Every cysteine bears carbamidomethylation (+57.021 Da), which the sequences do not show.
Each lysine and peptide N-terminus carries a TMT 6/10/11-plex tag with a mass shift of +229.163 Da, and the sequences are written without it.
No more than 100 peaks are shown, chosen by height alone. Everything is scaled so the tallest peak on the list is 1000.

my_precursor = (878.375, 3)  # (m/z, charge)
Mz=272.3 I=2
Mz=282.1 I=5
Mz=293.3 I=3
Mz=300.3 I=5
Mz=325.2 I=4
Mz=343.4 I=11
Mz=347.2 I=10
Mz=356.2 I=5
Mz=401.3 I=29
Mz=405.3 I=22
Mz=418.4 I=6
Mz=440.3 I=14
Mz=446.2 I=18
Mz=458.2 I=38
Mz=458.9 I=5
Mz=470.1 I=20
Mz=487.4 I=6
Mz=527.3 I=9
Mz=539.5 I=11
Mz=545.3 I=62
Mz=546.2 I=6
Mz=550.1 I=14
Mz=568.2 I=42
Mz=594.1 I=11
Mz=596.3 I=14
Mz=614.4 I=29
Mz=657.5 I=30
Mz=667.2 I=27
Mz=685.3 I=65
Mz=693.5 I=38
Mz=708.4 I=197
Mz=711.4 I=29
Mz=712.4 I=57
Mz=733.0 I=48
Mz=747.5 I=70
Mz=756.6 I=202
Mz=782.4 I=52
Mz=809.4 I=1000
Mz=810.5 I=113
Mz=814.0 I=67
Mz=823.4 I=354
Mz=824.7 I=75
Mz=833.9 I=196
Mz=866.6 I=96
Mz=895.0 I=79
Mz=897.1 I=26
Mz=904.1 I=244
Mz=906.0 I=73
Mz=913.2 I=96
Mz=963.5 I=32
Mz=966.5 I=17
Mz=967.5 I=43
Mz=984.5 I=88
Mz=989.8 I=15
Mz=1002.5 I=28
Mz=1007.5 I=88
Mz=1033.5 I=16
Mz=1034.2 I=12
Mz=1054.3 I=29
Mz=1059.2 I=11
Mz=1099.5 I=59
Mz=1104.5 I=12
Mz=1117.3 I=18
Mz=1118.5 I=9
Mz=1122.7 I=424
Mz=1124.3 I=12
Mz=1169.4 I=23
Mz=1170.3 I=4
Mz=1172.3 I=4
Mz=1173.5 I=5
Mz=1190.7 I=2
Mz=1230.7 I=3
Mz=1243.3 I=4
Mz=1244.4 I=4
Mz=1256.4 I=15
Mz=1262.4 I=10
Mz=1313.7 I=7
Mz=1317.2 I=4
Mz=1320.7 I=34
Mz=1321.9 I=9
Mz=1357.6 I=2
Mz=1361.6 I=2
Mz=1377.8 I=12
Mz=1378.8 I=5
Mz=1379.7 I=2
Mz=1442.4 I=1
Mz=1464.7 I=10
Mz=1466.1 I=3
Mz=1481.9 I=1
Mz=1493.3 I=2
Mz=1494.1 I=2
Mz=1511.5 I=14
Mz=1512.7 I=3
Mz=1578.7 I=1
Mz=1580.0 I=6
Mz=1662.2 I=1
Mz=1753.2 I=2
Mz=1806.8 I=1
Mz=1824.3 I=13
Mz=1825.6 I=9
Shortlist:
1. SEVYDPSDPTGSDSSAPGSS[+79.9663]PER, probability 99%
Intensity explained: 78%; Bonds covered: 13 of 22; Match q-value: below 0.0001; Taxon: Homo sapiens; Precursor neutral mass: 2632.103 Da
Annotation: 401.3 y3, 568.2 y4, 712.4 y6, 809.4 y7, 405.3 y7++, 967.5 y9, 1054.3 y10, 1169.4 y11, 657.5 y13++, 756.6 y15++, 814.0 y16++, 906.0 y18++, 963.5 y19++, 545.3 b3, 708.4 b4, 823.4 b5, 1007.5 b7, 1122.7 b8, 1320.7 b10, 733.0 b12++, 833.9 b14++, 913.2 b16++, 614.4 y6-H3PO4, 711.4 y7-H3PO4, 782.4 y8-H3PO4, 747.5 y15-H2O++, 897.1 y18-H2O++, 904.1 b16-H2O++, 546.2 b3 iso1, 810.5 y7 iso1, 1170.3 y11 iso1

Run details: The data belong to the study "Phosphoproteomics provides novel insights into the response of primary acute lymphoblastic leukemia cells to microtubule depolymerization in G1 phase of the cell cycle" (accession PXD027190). Organism of origin: Homo sapiens. Experimental condition: strain: ALL-5 primary acute lymphoblastic leukemia cells; material: cells (G1 phase, elutriated); health: acute lymphoblastic leukemia; medium: Iscove's Modified Dulbecco's Medium with supplements; extract: phosphopeptide enriched (TiO2 and Fe-NTA). Protein cleavage by trypsin. MS/MS acquired on Orbitrap Fusion Lumos. Fragment m/z values are accurate only to about 0.5.